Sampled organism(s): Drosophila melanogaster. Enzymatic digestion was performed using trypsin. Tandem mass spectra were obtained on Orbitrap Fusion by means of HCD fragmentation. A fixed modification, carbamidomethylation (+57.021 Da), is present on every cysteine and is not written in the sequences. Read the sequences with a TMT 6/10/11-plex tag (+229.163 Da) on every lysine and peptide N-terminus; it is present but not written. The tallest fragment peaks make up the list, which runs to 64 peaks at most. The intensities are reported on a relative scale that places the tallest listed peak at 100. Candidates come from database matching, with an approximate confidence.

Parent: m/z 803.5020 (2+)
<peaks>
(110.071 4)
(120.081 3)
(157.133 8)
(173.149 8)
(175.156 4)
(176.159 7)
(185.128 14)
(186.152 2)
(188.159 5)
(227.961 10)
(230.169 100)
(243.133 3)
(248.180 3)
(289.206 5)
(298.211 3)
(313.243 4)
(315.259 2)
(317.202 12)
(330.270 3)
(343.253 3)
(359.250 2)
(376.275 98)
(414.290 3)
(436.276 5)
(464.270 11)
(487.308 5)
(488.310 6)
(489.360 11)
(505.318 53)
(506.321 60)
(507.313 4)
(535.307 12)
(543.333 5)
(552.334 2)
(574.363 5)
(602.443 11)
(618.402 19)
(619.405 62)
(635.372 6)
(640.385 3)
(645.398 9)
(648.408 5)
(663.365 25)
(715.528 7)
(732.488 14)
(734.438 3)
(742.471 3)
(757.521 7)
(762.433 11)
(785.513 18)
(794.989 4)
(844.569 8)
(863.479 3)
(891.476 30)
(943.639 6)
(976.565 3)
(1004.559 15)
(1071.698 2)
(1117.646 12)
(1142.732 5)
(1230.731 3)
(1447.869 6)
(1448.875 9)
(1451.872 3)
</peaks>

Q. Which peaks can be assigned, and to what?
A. 120.081 F immonium; 230.169 whole tag; 289.206 a1; 317.202 b1; 359.250 y1-NH3; 376.275 y1; 436.276 a2; 464.270 b2; 489.360 y2; 507.313 a3; 535.307 b3; 602.443 y3; 635.372 a4; 645.398 y9++; 663.365 b4; 715.528 y4; 734.438 a5; 762.433 b5; 794.989 p-NH3++; 844.569 y5; 863.479 a6; 891.476 b6; 943.639 y6; 976.565 a7; 1004.559 b7; 1071.698 y7; 1117.646 b8; 1142.732 y8; 1230.731 b9

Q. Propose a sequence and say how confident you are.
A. SFAQVEILLK - 0.99

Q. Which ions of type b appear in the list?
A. b1, b2, b3, b4, b5, b6, b7, b8 and b9.

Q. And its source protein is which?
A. Serine protease K12H4.7 (Dmel\CG9953, Q9VS02), residues 241 to 250 (not unique: other genes encoding it, 1).